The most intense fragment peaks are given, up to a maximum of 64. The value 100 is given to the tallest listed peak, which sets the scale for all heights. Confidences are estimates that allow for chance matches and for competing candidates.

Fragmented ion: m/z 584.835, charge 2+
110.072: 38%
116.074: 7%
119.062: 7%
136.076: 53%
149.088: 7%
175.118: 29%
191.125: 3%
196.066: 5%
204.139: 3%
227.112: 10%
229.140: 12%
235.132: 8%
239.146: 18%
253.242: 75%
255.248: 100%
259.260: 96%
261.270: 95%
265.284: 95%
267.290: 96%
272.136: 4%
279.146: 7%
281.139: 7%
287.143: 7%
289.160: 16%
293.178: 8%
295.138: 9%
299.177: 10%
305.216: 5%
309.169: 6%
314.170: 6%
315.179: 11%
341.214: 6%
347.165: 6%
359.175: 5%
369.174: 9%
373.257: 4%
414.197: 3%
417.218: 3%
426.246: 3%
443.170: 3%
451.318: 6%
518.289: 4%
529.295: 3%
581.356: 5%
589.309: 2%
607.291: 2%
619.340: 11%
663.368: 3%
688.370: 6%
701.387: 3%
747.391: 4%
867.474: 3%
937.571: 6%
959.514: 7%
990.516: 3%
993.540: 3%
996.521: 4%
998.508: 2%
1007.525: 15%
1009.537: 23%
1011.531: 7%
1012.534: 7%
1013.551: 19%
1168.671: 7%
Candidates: {"(+304.21)-YLLADNR": "probable, 90%"}
Modified residues: a TMTpro tag on the N-terminus | Backbone bonds with an ion: 4 of 6 | Order not shown by the fragments: L3-D5
Peak labels: 136.08 -> Imm-Y | 175.12 -> y1 | 272.14 -> y2-NH3 | 289.16 -> y2 | 305.22 -> whole tag | 581.36 -> b2 | 701.39 -> y6 | 1168.67 -> precursor

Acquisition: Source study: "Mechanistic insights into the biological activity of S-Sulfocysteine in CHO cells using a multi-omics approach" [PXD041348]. The specimen is from Cricetulus griseus. Conditions of this sample: run type: fraction series; strain: CHO-K1 GS; material: cells; extract: tryptic peptides, high pH reversed-phase fraction; fraction: fraction 2. Digest: trypsin. Measured on timsTOF Pro.